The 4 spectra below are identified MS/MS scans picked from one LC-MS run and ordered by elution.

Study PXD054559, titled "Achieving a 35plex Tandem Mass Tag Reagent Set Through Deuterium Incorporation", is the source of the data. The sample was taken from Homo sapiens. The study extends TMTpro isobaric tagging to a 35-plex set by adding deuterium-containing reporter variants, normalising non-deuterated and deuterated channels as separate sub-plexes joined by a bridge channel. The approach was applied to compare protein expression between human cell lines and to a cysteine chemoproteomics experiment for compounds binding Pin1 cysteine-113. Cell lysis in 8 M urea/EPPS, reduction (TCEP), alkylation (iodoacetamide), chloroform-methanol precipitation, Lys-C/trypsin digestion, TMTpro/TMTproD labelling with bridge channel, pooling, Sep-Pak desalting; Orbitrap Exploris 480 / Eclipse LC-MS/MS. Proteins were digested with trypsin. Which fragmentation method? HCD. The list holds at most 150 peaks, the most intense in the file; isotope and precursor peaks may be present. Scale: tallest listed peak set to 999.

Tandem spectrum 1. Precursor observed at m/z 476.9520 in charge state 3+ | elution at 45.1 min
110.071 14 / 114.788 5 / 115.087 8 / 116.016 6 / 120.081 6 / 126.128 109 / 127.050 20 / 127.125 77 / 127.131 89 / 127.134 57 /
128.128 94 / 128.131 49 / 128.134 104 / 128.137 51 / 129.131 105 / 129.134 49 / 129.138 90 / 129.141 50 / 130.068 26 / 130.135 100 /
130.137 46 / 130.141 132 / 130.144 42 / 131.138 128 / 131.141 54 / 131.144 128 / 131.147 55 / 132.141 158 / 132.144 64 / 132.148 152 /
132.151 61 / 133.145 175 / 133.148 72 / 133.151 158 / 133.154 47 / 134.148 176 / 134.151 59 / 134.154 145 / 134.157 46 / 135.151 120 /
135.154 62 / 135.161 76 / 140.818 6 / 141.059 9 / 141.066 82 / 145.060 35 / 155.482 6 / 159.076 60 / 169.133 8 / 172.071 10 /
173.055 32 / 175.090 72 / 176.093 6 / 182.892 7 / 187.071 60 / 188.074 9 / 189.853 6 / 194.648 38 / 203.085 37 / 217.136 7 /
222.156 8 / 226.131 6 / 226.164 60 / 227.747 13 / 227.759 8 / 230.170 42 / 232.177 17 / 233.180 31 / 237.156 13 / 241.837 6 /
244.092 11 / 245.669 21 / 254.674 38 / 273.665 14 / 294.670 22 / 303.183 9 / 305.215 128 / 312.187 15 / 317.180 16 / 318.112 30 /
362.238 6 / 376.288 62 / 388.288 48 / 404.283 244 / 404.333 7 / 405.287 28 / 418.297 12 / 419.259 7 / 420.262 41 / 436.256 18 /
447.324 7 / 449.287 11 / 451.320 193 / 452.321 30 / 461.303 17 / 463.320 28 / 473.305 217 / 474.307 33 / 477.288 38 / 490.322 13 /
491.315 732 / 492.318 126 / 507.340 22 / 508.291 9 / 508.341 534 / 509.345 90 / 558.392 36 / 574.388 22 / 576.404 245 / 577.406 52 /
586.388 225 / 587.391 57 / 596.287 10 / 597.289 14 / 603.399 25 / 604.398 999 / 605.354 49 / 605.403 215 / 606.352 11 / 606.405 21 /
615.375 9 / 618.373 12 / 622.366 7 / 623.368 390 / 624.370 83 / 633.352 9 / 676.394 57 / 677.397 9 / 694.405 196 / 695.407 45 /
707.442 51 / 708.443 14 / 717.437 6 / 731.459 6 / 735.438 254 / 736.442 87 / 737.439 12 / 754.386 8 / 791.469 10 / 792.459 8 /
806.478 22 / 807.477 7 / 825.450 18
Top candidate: [+304.2071]-VSLMADGK[+304.2071]
Probability correct: 0.99
Calculated mass: 1427.8303 Da; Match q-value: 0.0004; Protein match: E3 ubiquitin-protein ligase ZFP91 (ZFP91, Q96JP5); Organism: Homo sapiens; Order taken from the database: none
Matched peaks: y1 at 451.32, y1²⁺ at 226.16, y2 at 508.34, y2²⁺ at 254.67, y3 at 623.37, y3²⁺ at 312.19, y4 at 694.41, y5 at 825.45, b1 at 404.28, b2 at 491.32, b3 at 604.40, b4 at 735.44, b5 at 806.48, y3-H2O at 605.35, y3-H2O²⁺ at 303.18, y4-H2O at 676.39, b2-H2O at 473.31, b3-H2O at 586.39, a1 at 376.29, a2 at 463.32, a3 at 576.40, a4 at 707.44, int DG-CO at 145.06, int AD-CO at 159.08, int DG at 173.06, int MA-CO at 175.09, int AD at 187.07, int MA at 203.09, int ADG at 244.09, int MAD at 318.11, tag ion at 305.22, tag reporter at 126.13, tag reporter at 127.13, tag reporter at 127.13, tag reporter at 127.13, tag reporter at 128.13, tag reporter at 128.13, tag reporter at 128.13, tag reporter at 128.14, tag reporter at 129.13, tag reporter at 129.13, tag reporter at 129.14, tag reporter at 129.14, tag reporter at 130.14, tag reporter at 130.14, tag reporter at 130.14, tag reporter at 130.14, tag reporter at 131.14, tag reporter at 131.14, tag reporter at 131.14, tag reporter at 131.15, tag reporter at 132.14, tag reporter at 132.14, tag reporter at 132.15, tag reporter at 132.15, tag reporter at 133.15, tag reporter at 133.15, tag reporter at 133.15, tag reporter at 133.15, tag reporter at 134.15, tag reporter at 134.15, tag reporter at 134.15, tag reporter at 134.16, tag reporter at 135.15, tag reporter at 135.15, tag reporter at 135.16, int MA-CO 13C at 176.09, int AD 13C at 188.07, b1 13C at 405.29, y1 13C at 452.32, b2-H2O 13C at 474.31, b2 13C at 492.32, y2 13C at 509.35, a3 13C at 577.41, b3-H2O 13C at 587.39, b3 13C at 605.40, y3-H2O 13C at 606.35, b3 13C2 at 606.41, y3 13C at 624.37, y4-H2O 13C at 677.40, y4 13C at 695.41, a4 13C at 708.44, b4 13C at 736.44, b4 13C2 at 737.44, b5 13C at 807.48

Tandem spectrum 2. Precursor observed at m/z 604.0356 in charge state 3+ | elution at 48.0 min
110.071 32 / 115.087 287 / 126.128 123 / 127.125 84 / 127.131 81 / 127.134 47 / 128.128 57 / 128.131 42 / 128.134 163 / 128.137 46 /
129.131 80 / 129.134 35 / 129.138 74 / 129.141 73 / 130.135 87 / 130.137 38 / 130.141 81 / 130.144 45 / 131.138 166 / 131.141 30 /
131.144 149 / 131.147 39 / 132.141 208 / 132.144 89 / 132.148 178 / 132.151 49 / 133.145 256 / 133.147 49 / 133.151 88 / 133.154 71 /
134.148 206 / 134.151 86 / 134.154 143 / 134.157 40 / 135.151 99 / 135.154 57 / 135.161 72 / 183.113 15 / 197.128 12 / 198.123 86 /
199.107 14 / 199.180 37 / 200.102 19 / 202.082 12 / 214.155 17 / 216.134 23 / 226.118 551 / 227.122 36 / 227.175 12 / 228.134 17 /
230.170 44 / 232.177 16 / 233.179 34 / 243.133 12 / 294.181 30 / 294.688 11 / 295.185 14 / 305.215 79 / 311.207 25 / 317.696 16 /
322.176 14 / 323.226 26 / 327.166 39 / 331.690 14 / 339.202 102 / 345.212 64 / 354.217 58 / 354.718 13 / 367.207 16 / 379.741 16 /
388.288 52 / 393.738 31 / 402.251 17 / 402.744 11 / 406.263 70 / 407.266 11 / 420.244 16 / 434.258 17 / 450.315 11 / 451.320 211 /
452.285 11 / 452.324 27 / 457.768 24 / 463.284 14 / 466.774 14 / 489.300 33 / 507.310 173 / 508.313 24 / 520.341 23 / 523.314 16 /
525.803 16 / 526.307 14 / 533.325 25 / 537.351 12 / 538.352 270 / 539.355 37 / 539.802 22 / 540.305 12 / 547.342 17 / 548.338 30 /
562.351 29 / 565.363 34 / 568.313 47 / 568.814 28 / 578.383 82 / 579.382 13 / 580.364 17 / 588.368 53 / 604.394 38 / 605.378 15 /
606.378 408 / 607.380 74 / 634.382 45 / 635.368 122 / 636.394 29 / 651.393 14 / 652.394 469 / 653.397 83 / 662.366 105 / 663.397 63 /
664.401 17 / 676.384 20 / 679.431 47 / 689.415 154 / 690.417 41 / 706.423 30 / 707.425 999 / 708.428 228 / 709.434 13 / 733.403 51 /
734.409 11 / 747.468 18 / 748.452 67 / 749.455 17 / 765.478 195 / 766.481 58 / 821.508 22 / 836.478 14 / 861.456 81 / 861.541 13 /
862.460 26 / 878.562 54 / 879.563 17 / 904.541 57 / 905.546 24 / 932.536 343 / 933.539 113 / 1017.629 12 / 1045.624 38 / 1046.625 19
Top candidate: [+304.2071]-TVANLELSNIK[+304.2071]
Probability correct: 0.90
Calculated mass: 1809.0857 Da; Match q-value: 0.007; Protein match: Toll-like receptor 1 (TLR1, Q15399); Organism: Homo sapiens; Order taken from the database: V2-E6, S8-I10
Matched peaks: y1 at 451.32, y4 at 765.48, y5 at 878.56, b1 at 406.26, b6 at 932.54, b7 at 1045.62, y4-H2O at 747.47, y4-NH3 at 748.45, y5-NH3 at 861.54, a6 at 904.54, a7 at 1017.63, precursor²⁺ at 905.55, tag ion at 305.22, tag reporter at 126.13, tag reporter at 127.13, tag reporter at 127.13, tag reporter at 127.13, tag reporter at 128.13, tag reporter at 128.13, tag reporter at 128.13, tag reporter at 128.14, tag reporter at 129.13, tag reporter at 129.13, tag reporter at 129.14, tag reporter at 129.14, tag reporter at 130.14, tag reporter at 130.14, tag reporter at 130.14, tag reporter at 130.14, tag reporter at 131.14, tag reporter at 131.14, tag reporter at 131.14, tag reporter at 131.15, tag reporter at 132.14, tag reporter at 132.14, tag reporter at 132.15, tag reporter at 132.15, tag reporter at 133.15, tag reporter at 133.15, tag reporter at 133.15, tag reporter at 133.15, tag reporter at 134.15, tag reporter at 134.15, tag reporter at 134.15, tag reporter at 134.16, tag reporter at 135.15, tag reporter at 135.15, tag reporter at 135.16, b1 13C at 407.27, y1 13C at 452.32, y4-NH3 13C at 749.46, y4 13C at 766.48, y5 13C at 879.56, b6 13C at 933.54, b7 13C at 1046.63

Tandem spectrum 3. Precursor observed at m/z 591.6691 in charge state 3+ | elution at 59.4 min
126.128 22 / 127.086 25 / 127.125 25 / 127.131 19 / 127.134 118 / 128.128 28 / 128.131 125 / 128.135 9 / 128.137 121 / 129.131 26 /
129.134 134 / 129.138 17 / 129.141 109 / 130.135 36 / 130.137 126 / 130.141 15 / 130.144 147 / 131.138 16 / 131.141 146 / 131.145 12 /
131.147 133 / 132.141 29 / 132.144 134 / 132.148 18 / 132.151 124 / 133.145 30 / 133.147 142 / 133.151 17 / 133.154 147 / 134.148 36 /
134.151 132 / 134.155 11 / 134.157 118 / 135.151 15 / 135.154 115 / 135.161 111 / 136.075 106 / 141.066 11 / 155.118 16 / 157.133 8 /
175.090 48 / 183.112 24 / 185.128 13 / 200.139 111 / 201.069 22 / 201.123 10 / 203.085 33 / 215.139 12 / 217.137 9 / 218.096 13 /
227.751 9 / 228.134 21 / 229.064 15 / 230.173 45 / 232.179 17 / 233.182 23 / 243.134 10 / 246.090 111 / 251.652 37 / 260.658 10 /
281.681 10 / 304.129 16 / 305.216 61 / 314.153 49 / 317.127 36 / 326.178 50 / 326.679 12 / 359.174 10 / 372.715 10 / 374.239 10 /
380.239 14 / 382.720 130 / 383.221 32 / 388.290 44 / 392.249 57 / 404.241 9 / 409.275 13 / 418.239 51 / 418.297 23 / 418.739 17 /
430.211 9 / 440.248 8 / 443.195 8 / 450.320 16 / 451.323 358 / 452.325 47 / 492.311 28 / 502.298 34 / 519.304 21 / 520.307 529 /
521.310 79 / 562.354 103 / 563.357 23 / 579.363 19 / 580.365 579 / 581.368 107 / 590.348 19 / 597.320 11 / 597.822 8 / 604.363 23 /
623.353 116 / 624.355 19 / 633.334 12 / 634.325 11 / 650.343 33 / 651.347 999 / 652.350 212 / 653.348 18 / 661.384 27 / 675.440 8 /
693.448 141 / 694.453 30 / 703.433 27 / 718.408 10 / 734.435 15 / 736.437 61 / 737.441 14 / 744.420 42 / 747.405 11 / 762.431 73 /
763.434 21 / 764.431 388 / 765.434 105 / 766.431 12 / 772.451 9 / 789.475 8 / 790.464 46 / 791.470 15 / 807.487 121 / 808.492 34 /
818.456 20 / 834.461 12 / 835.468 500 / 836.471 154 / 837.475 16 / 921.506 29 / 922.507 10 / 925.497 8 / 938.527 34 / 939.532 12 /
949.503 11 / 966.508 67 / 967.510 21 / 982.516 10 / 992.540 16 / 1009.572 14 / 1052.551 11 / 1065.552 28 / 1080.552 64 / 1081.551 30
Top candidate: [+304.2071]-SQMLAMNIEK[+304.2071]
Probability correct: 0.99
Calculated mass: 1771.9822 Da; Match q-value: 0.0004; Protein match: Eukaryotic translation initiation factor 3 subunit E (EIF3E, P60228); Organism: Homo sapiens; Order taken from the database: none
Matched peaks: y1 at 451.32, y2 at 580.37, y3 at 693.45, y4 at 807.49, y5 at 938.53, y6 at 1009.57, b1 at 392.25, b2 at 520.31, b3 at 651.35, b4 at 764.43, b5 at 835.47, b6 at 966.51, b7 at 1080.55, y2-H2O at 562.35, y2-H2O²⁺ at 281.68, y3-H2O at 675.44, y4-H2O at 789.48, y4-NH3 at 790.46, y5-NH3 at 921.51, y6-NH3 at 992.54, b2-H2O at 502.30, b3-H2O at 633.33, b3-NH3 at 634.33, b4-NH3 at 747.41, a2 at 492.31, a3 at 623.35, a4 at 736.44, a7 at 1052.55, int LA-CO at 157.13, int AM-CO at 175.09, int LA at 185.13, int NI-CO at 200.14, int AM at 203.09, int IE-CO at 215.14, int MN-CO at 218.10, int NI at 228.13, int IE at 243.13, int MN at 246.09, int AMN at 317.13, int MNI at 359.17, int LAMN at 430.21, tag ion at 305.22, tag reporter at 126.13, tag reporter at 127.13, tag reporter at 127.13, tag reporter at 127.13, tag reporter at 128.13, tag reporter at 128.13, tag reporter at 128.14, tag reporter at 128.14, tag reporter at 129.13, tag reporter at 129.13, tag reporter at 129.14, tag reporter at 129.14, tag reporter at 130.14, tag reporter at 130.14, tag reporter at 130.14, tag reporter at 130.14, tag reporter at 131.14, tag reporter at 131.14, tag reporter at 131.15, tag reporter at 131.15, tag reporter at 132.14, tag reporter at 132.14, tag reporter at 132.15, tag reporter at 132.15, tag reporter at 133.15, tag reporter at 133.15, tag reporter at 133.15, tag reporter at 133.15, tag reporter at 134.15, tag reporter at 134.15, tag reporter at 134.16, tag reporter at 134.16, tag reporter at 135.15, tag reporter at 135.15, tag reporter at 135.16, y1 13C at 452.33, b2 13C at 521.31, y2-H2O 13C at 563.36, y2 13C at 581.37, a3 13C at 624.36, b3 13C at 652.35, b3 13C2 at 653.35, y3 13C at 694.45, a4 13C at 737.44, b4 13C at 765.43, b4 13C2 at 766.43, y4-NH3 13C at 791.47, y4 13C at 808.49, b5 13C at 836.47, b5 13C2 at 837.48, y5-NH3 13C at 922.51, y5 13C at 939.53, b6 13C at 967.51, b7 13C at 1081.55

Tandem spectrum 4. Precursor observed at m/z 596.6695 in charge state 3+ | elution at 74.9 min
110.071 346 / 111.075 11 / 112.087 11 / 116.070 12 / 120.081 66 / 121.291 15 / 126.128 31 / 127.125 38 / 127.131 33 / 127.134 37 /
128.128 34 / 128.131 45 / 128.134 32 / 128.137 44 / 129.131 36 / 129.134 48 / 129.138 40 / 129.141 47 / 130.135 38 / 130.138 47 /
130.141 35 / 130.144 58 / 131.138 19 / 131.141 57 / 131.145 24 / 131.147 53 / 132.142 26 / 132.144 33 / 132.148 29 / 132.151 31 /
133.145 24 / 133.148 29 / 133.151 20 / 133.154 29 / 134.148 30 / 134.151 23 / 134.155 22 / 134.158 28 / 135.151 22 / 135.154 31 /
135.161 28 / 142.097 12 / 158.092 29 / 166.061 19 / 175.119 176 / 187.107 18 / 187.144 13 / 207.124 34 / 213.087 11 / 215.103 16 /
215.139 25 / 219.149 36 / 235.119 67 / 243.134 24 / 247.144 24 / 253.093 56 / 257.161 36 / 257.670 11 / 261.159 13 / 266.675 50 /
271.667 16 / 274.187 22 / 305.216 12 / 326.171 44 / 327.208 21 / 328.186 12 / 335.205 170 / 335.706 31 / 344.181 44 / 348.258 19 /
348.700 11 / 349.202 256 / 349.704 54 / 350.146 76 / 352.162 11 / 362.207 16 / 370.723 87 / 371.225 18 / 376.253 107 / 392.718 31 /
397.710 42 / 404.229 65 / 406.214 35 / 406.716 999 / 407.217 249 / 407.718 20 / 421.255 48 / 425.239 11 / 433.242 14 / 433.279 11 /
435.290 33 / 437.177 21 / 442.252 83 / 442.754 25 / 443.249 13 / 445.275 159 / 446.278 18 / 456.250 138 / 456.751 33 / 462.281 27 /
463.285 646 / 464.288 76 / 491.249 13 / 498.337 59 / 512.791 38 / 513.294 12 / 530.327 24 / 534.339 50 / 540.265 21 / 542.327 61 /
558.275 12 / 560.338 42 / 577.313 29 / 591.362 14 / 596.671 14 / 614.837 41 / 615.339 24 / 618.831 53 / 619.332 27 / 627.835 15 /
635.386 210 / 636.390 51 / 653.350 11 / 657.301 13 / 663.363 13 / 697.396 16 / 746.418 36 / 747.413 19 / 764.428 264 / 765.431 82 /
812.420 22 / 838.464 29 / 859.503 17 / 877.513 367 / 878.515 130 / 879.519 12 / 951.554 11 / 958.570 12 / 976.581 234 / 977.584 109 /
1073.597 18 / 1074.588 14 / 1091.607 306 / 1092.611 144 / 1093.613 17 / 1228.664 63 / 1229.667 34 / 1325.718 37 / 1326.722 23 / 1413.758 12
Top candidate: [+304.2071]-ASPHDVLETIFVR
Probability correct: 0.99
Calculated mass: 1786.9902 Da; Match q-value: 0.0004; Protein match: Autophagy-related protein 13 (ATG13, O75143); Organism: Homo sapiens; Order taken from the database: none
Matched peaks: y1 at 175.12, y2 at 274.19, y3 at 421.26, y4 at 534.34, y5 at 635.39, y6 at 764.43, y7 at 877.51, y8 at 976.58, y9 at 1091.61, y10 at 1228.66, y10²⁺ at 614.84, y11 at 1325.72, y11²⁺ at 663.36, b1 at 376.25, b2 at 463.29, b3 at 560.34, b4 at 697.40, b4²⁺ at 349.20, b5 at 812.42, b5²⁺ at 406.72, b6²⁺ at 456.25, b7²⁺ at 512.79, b8²⁺ at 577.31, b9²⁺ at 627.84, y1-NH3 at 158.09, y2-NH3 at 257.16, y3-NH3 at 404.23, y6-H2O at 746.42, y7-H2O at 859.50, y8-H2O at 958.57, y9-H2O at 1073.60, b2-H2O at 445.28, b3-H2O at 542.33, b5-H2O²⁺ at 397.71, b9-H2O²⁺ at 618.83, a1 at 348.26, a2 at 435.29, precursor³⁺ at 596.67, int DV-CO at 187.11, int TI-CO at 187.14, int PH-CO at 207.12, int DV at 215.10, int TI at 215.14, int FV-CO at 219.15, int PH at 235.12, int LE at 243.13, int FV at 247.14, int HD at 253.09, int IF at 261.16, int LET-H2O at 326.17, int DVL at 328.19, int LET at 344.18, int PHD at 350.15, int HDV at 352.16, int TIF at 362.21, int SPHD at 437.18, int VLET at 443.25, int ETIF at 491.25, Imm-H at 110.07, Imm-R-NH3 at 112.09, Imm-F at 120.08, tag ion at 305.22, tag reporter at 126.13, tag reporter at 127.13, tag reporter at 127.13, tag reporter at 127.13, tag reporter at 128.13, tag reporter at 128.13, tag reporter at 128.13, tag reporter at 128.14, tag reporter at 129.13, tag reporter at 129.13, tag reporter at 129.14, tag reporter at 129.14, tag reporter at 130.14, tag reporter at 130.14, tag reporter at 130.14, tag reporter at 130.14, tag reporter at 131.14, tag reporter at 131.14, tag reporter at 131.15, tag reporter at 131.15, tag reporter at 132.14, tag reporter at 132.14, tag reporter at 132.15, tag reporter at 132.15, tag reporter at 133.15, tag reporter at 133.15, tag reporter at 133.15, tag reporter at 133.15, tag reporter at 134.15, tag reporter at 134.15, tag reporter at 134.16, tag reporter at 134.16, tag reporter at 135.15, tag reporter at 135.15, tag reporter at 135.16, Imm-H 13C at 111.08, b4²⁺ 13C at 349.70, b5²⁺ 13C at 407.22, b5²⁺ 13C2 at 407.72, b2-H2O 13C at 446.28, b6²⁺ 13C at 456.75, b2 13C at 464.29, b7²⁺ 13C at 513.29, y10²⁺ 13C at 615.34, b9-H2O²⁺ 13C at 619.33, y5 13C at 636.39, y6 13C at 765.43, y7 13C at 878.52, y7 13C2 at 879.52, y8 13C at 977.58, y9 13C at 1092.61, y9 13C2 at 1093.61, y10 13C at 1229.67, y11 13C at 1326.72